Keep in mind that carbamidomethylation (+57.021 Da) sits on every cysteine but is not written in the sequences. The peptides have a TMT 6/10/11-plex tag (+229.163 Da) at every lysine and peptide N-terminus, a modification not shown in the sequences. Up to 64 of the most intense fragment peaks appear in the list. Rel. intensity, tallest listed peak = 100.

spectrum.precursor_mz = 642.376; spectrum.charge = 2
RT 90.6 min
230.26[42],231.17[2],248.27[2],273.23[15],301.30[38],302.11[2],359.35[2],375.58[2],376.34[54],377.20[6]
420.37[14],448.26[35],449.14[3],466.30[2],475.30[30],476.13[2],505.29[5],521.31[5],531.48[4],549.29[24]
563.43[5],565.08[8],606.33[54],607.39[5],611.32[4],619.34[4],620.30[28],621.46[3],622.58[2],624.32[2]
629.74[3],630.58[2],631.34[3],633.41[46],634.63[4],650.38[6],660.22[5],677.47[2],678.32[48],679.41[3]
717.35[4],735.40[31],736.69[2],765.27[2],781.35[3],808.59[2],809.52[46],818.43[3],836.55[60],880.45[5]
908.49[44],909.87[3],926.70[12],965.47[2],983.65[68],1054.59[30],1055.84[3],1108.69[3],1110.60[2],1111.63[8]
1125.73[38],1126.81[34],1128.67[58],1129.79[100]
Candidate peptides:
  AFTEMVK - 99%
Formula: C53[13C]8H100N10[15N]2O15S
Cleavages seen: 6 of 6
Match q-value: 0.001
Specificity: one end was not made by the enzyme
Ion assignments: {"273.23": "a1", "301.30": "b1", "376.34": "y1", "377.20": "y1 M+1", "420.37": "a2", "448.26": "b2", "449.14": "b2 M+1", "475.30": "y2", "476.13": "y2 M+1", "521.31": "a3", "531.48": "b3-H2O", "549.29": "b3", "606.33": "y3", "607.39": "y3 M+1", "633.41": "parent-H2O++", "650.38": "a4", "660.22": "b4-H2O", "678.32": "b4", "679.41": "b4 M+1", "717.35": "y4-H2O", "735.40": "y4", "781.35": "a5", "809.52": "b5", "818.43": "y5-H2O", "836.55": "y5", "880.45": "a6", "908.49": "b6", "983.65": "y6"}

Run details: The sample analysed here came from Paratrimastix pyriformis. The sample: material: cells; tmt channels: differential centrifugation subcellular fractions (LOPIT). Proteolysis was carried out with trypsin. Tandem mass spectra were obtained on Orbitrap Fusion by means of CID fragmentation. Low-resolution MS/MS; allow 0.5 m/z on fragment masses.